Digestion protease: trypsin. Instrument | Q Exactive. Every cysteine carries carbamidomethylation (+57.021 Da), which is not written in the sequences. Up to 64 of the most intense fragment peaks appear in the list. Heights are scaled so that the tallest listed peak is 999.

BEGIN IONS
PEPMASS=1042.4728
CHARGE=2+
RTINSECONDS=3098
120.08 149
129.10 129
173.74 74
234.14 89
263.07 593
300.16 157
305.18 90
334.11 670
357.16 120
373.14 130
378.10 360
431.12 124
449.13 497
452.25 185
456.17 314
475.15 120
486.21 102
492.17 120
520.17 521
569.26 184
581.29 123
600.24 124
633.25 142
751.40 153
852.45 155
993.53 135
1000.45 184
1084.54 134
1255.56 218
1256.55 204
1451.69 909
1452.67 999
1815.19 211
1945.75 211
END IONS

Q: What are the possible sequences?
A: ADM(+15.99)DALPVCENTGLEFASK
Match probability: 0.99
Other candidates: nothing close

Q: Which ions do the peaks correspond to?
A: 120.08 Imm-F, 129.10 y1-H2O, 234.14 y2, 263.07 internal-DM(+15.99), 300.16 internal-DAL, 305.18 y3, 334.11 b3, 357.16 internal-PVC, 378.10 internal-DM(+15.99)D, 431.12 b4-H2O, 449.13 b4, 452.25 y4, 456.17 b5-CH4SO, 520.17 b5, 569.26 b6-CH4SO, 581.29 y5, 600.24 internal-PVCEN, 633.25 b6, 751.40 y7, 852.45 y8, 1255.56 y11, 1451.69 y13

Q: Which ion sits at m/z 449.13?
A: For m/z 449.13, the assignment is b4: the first 4 residues (ADMD), charge 1+.

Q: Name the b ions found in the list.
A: b3, b4, b5 and b6.